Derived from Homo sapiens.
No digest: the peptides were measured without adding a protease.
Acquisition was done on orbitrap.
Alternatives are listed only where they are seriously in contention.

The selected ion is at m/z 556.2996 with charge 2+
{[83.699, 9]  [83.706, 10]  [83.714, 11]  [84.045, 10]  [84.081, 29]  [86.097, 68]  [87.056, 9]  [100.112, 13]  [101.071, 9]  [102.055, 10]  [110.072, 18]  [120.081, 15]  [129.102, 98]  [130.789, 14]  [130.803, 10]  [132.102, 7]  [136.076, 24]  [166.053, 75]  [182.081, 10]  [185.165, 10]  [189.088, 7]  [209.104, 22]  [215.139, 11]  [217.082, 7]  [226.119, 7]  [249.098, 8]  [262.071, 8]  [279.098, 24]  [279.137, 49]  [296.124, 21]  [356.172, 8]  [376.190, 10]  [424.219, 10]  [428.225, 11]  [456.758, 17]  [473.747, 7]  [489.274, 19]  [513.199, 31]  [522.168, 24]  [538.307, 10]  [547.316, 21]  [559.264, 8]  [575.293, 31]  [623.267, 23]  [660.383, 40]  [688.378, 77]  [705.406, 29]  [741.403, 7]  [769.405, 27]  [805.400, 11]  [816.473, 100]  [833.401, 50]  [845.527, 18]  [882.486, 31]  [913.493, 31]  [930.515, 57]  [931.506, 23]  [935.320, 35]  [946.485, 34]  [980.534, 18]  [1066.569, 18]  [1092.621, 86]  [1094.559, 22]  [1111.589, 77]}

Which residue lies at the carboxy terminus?
It is tyrosine (Y).

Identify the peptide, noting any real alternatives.
RAAEFIKNY
Probability: 99%

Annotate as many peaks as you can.
182.08 y1; 296.12 y2; 424.22 y3; 428.23 b4; 575.29 b5; 688.38 b6; 816.47 b7; 930.52 b8; 279.10 y2-NH3; 913.49 b8-NH3; 456.76 b8-H2O++; 660.38 a6; 1111.59 precursor; 84.05 immonium E-H2O; 84.08 immonium K-NH3; 86.10 immonium L/I; 87.06 immonium N; 102.06 immonium E; 120.08 immonium F; 136.08 immonium Y